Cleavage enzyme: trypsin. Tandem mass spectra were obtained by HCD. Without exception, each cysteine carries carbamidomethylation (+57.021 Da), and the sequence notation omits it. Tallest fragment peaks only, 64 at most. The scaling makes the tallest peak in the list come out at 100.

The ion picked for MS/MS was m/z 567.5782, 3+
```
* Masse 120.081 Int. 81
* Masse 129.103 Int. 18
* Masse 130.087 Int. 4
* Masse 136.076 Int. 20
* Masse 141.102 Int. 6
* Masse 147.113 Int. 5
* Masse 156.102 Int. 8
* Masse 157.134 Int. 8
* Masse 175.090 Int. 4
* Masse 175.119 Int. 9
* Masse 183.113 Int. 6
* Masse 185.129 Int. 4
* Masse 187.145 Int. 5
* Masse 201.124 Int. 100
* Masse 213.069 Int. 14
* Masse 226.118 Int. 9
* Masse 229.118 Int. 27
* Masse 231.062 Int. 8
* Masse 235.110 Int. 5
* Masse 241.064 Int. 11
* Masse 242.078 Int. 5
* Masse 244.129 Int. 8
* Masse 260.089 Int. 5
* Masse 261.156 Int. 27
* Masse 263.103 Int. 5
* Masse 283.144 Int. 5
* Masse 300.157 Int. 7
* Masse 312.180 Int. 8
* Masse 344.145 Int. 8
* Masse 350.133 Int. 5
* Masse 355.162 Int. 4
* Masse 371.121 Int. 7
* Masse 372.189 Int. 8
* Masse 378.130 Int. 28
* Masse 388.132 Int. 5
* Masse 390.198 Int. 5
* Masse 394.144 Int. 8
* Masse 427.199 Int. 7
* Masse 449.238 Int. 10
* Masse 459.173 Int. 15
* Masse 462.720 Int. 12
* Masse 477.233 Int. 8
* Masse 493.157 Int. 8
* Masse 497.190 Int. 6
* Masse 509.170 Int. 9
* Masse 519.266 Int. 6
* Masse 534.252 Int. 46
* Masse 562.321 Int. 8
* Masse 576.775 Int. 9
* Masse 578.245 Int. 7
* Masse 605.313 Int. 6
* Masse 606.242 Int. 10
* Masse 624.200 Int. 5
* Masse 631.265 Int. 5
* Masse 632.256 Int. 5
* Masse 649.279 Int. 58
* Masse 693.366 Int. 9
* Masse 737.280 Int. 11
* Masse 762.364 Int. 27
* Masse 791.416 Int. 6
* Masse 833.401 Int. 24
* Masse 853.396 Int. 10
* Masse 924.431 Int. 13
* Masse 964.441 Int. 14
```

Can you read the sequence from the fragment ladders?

With a charge of 3+, the precursor at m/z 567.5782 amounts to 1699.713 Da as a neutral molecule.

Starting from water plus a proton (19.018), the y series reads from the C-terminus:
y1 147.113: +128.095 = K
y2 261.156: +114.043 = N
y3 390.198: +129.042 = E
y4 477.233: +87.035 = S
y5 534.252: +57.019 = G
y6 649.279: +115.027 = D
y7 762.364: +113.085 = L/I
y8 833.401: +71.037 = A
y9 964.441: +131.040 = M
End of the y ladder to MH+: 736.28 = an unread stretch

Reading the b ions from the N-terminus, with a proton (1.007) as the start:
b2 229.118: +228.111 = a gap consistent with D + L/I, or E + V, or M + P
b3 344.145: +115.027 = D
b4 459.173: +115.028 = D
b5 606.242: +147.069 = F
b6 737.280: +131.038 = M

Reading, N- to C-terminus: {228.111}DDFMMALDGSENK (unresolved stretches are given as masses). Any L could be I.

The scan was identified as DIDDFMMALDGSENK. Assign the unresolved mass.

The gap of 228.111 is DI, calculated 228.111.
The peptide's calculated mass is 1699.707 Da.

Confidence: 99%
Assigned peaks: 120.081 = F immonium, 129.103 = y1-H2O, 130.087 = y1-NH3, 147.113 = y1, 157.134 = int(AL-CO), 185.129 = int(AL), 201.124 = a2, 229.118 = b2, 231.062 = int(DD), 242.078 = int(DGS-H2O), 244.129 = y2-NH3, 260.089 = int(DGS), 261.156 = y2, 263.103 = int(DF), 300.157 = int(ALD), 344.145 = b3, 372.189 = y3-H2O, 378.130 = int(DDF), 390.198 = y3, 394.144 = int(DFM), 459.173 = b4, 477.233 = y4, 509.170 = int(DDFM), 534.252 = y5, 578.245 = a5, 606.242 = b5, 631.265 = y6-H2O, 632.256 = y6-NH3, 649.279 = y6, 737.280 = b6, 762.364 = y7, 833.401 = y8, 964.441 = y9